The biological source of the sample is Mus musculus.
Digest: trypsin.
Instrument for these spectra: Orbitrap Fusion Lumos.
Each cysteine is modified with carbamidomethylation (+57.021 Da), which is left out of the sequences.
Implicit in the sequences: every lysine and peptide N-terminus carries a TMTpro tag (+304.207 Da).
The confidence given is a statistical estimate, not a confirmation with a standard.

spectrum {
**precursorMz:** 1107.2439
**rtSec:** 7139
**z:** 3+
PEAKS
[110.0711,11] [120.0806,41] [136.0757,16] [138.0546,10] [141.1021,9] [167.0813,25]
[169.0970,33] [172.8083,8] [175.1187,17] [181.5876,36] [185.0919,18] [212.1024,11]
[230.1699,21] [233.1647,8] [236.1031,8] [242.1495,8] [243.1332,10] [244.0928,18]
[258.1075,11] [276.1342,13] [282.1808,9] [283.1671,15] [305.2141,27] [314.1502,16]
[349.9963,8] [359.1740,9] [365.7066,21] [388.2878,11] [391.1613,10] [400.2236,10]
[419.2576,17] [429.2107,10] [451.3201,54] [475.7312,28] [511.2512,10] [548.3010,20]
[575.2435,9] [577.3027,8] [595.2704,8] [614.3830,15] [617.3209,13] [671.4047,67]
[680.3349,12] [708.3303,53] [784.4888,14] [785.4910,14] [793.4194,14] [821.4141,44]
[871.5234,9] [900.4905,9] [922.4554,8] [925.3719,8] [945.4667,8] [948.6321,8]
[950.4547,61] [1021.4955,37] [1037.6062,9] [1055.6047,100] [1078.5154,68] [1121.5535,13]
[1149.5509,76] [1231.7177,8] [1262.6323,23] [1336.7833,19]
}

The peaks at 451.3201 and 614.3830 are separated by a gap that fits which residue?
Difference 163.0629, in line with tyrosine (Y) (residue mass 163.0633).

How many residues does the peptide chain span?
Residues: 25.

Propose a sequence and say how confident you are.
NECLEAGALFQDPSFPALPSSLGYK (0.99)

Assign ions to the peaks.
120.0806 immonium F
136.0757 immonium Y
141.1021 int. PA-CO
167.0813 int. PS-H2O
169.0970 int. PA
185.0919 int. PS
242.1495 int. GAL
243.1332 int. LE
244.0928 int. QD
258.1075 int. EAG
276.1342 int. FQ
282.1808 int. PAL
305.2141 tag ion
391.1613 int. FQD
419.2576 b1
429.2107 int. PSFP
451.3201 y1
548.3010 b2
614.3830 y2
671.4047 y3
680.3349 a3
708.3303 b3
784.4888 y4
785.4910 y4 isotope
793.4194 a4
821.4141 b4
871.5234 y5
950.4547 b5
1021.4955 b6
1055.6047 y7
1078.5154 b7
1121.5535 a8
1149.5509 b8
1262.6323 b9
1336.7833 y10

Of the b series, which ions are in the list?
b1, b2, b3, b4, b5, b6, b7, b8 and b9.

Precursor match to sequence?
Against the calculated m/z of 1107.2437, the error is +0.2 ppm.

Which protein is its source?
Calpain-2 catalytic subunit (Capn2, O08529), residues 37 to 61.

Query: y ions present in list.
y1, y2, y3, y4, y5, y7 and y10.